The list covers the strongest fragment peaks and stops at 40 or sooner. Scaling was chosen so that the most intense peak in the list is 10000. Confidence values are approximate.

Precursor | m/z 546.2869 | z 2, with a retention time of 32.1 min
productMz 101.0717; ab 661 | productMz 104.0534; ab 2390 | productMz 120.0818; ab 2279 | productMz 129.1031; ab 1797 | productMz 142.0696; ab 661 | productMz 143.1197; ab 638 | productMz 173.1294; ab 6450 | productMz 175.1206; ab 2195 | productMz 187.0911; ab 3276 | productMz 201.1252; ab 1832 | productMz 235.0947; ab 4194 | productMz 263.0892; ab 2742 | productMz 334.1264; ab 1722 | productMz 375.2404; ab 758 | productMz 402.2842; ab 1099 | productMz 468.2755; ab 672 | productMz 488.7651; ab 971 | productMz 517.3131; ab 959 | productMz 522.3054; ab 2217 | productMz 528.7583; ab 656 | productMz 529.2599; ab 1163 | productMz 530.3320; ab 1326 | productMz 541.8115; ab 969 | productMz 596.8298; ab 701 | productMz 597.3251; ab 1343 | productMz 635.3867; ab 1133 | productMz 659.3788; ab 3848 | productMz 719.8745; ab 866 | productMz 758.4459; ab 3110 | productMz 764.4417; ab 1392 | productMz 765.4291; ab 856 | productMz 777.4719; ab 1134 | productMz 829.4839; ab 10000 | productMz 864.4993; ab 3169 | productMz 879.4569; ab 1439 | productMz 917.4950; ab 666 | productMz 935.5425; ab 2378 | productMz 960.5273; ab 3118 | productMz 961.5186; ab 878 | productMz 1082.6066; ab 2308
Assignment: MMAVEELLR, probability 0.99
Mods: none
Formula: C46H82N12O14S2
Intensity explained: 43%
Bonds covered: 6 of 8
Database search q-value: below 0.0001
From protein: Twitching mobility protein (DEACI_1537, A0A8S0WP09)
Position in protein: 1-9
Species: Acididesulfobacillus acetoxydans
Peak assignments:
- 104.0534: M immonium
- 175.1206: y1
- 235.0947: a2
- 263.0892: b2
- 334.1264: b3
- 530.3320: y4
- 659.3788: y5
- 758.4459: y6
- 829.4839: y7
- 960.5273: y8
Looks chimeric with: SLNNQFASFIDKVR (3+), giving b2 201.1252, y3 402.2842, y4 517.3131, y6 777.4719, y7 864.4993, y8 935.5425, y9 1082.6066

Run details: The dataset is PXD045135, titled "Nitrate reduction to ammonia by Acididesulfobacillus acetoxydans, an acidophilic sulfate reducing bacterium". The sample was prepared from Acididesulfobacillus acetoxydans. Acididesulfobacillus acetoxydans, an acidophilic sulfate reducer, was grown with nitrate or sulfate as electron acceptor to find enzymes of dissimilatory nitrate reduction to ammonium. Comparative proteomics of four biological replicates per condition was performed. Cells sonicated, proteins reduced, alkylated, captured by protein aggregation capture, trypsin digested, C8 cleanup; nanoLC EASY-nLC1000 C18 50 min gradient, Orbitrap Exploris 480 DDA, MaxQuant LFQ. Sample conditions: strain: DSM 29876; material: cells; medium: anoxic basal medium with glycerol and yeast extract; time: mid-exponential phase; treatment: sulfate as electron acceptor (20 mM sulfate). Protein cleavage by trypsin. Spectra were acquired by HCD fragmentation; the instrument was Orbitrap Exploris 480.